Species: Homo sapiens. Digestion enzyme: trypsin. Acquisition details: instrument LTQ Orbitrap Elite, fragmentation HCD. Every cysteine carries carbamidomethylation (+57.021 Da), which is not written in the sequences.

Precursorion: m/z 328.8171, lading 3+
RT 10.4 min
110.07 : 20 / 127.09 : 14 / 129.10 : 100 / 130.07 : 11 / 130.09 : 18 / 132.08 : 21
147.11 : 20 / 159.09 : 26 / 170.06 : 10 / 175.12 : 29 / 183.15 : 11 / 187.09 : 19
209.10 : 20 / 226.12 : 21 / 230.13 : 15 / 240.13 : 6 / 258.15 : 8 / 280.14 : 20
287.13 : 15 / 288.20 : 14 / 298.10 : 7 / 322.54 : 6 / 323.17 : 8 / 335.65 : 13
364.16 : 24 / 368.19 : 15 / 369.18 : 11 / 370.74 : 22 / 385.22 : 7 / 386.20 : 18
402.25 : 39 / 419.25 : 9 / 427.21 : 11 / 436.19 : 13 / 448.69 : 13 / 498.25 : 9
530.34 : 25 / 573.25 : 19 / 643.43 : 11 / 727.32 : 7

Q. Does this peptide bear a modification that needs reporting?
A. Nope.

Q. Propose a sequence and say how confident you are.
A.
* AWGPHCEK | very high, 99%

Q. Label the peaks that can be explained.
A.
129.10,y1-H2O
159.09,imm. W
364.16,y6 2+
110.07,imm. H
147.11,y1
573.25,y4
130.09,y1-NH3
287.13,y4 2+
230.13,a2
448.69,y7-NH3 2+
436.19,y3
335.65,y5 2+
258.15,y2-H2O
727.32,y6